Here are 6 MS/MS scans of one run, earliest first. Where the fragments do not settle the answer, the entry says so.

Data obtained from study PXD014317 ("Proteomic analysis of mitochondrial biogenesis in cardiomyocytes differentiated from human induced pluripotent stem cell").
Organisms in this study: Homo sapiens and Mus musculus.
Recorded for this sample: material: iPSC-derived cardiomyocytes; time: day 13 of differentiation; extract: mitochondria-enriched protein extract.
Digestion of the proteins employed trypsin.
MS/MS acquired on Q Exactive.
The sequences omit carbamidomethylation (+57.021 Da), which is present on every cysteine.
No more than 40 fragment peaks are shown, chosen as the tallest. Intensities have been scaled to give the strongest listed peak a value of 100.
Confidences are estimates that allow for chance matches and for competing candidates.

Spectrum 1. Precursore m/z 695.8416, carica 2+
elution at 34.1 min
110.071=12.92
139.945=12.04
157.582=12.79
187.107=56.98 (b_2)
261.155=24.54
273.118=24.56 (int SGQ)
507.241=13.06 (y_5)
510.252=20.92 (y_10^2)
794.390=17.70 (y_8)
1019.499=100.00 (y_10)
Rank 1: VSGQPQSVTASSDK (90%)
Backbone bonds with an ion: 4 of 13
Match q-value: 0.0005
Stretches of unproven order: V1-S2, G3-Q4, P5-Q6, S7-T9, A10-K14

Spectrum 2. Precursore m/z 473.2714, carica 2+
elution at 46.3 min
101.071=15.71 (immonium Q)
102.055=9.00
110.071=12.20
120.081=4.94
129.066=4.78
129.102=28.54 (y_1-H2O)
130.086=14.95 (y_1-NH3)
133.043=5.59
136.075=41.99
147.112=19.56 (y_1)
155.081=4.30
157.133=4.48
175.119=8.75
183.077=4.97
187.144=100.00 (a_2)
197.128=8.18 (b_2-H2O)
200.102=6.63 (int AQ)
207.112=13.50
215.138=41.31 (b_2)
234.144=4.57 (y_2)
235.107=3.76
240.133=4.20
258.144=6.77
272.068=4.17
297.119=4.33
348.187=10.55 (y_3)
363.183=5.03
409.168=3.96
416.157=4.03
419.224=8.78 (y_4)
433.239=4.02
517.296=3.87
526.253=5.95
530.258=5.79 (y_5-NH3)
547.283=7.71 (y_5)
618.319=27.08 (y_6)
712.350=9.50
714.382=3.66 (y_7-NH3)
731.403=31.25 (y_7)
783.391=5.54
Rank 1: TLLAQANSK (99%)
Backbone bonds with an ion: 7 of 8
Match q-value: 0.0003
Stretches of unproven order: T1-L2

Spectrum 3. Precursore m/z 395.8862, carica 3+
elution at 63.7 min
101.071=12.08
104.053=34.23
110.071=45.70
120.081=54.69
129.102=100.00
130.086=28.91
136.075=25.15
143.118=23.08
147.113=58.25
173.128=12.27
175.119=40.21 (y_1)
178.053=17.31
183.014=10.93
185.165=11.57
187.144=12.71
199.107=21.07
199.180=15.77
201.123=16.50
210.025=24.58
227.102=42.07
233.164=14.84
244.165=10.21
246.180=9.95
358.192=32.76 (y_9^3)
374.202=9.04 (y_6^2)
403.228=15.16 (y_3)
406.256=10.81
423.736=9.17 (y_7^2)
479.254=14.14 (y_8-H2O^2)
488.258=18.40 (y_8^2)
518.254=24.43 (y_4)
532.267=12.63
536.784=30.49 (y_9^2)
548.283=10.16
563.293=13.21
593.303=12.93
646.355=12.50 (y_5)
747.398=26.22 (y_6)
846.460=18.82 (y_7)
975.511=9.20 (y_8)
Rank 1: LPEVTKDVER (99%)
Backbone bonds with an ion: 8 of 9
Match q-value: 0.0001
Stretches of unproven order: V8-E9

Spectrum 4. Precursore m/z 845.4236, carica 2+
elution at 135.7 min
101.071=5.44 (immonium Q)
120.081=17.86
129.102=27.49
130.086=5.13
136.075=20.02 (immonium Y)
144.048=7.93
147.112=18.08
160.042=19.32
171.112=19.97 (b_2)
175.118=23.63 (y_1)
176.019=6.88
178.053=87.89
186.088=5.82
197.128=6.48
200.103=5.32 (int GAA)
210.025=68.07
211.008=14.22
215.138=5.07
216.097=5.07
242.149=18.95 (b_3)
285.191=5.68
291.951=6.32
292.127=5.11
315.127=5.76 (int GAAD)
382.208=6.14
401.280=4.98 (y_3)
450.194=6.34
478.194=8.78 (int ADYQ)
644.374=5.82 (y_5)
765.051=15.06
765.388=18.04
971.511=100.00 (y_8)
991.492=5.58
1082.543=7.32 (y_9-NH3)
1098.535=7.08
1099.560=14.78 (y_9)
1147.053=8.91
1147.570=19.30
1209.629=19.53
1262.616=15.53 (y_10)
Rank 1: IGAADYQPTEQDILR (99%)
Backbone bonds with an ion: 8 of 14
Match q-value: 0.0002
Stretches of unproven order: I1-G2, A4-D5, P8-E10, Q11-D12

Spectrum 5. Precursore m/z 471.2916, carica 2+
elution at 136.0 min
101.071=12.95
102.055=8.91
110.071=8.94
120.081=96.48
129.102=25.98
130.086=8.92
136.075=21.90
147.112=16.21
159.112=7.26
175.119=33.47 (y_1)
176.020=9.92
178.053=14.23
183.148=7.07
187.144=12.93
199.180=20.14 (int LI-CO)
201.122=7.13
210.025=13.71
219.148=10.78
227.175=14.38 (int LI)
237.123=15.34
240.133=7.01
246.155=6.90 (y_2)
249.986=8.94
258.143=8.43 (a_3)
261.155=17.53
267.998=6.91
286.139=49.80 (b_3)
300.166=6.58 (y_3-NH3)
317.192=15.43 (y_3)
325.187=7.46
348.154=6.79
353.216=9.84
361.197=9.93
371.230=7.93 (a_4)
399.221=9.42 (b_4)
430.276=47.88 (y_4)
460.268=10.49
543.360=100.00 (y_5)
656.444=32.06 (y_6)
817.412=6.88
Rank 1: STPLIIAAR (99%)
Backbone bonds with an ion: 6 of 8
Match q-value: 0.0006
Stretches of unproven order: S1-P3

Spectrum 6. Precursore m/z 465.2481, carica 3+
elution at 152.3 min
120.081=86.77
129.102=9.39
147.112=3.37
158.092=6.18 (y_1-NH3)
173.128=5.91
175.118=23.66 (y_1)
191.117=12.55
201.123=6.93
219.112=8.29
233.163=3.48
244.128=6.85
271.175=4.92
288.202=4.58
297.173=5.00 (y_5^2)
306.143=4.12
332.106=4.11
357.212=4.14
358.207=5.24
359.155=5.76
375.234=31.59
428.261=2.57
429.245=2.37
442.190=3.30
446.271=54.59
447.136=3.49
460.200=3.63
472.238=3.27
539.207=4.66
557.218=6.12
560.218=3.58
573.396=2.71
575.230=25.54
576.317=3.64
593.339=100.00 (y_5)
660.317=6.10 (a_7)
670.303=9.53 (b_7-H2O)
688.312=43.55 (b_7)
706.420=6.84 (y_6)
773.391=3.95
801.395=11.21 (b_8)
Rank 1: ELTADTGLYLAAR (30%) or KHGAFM[Oxidation]LAFDLK (15%) or none of these (55%)
More than one sequence is compatible with the scan.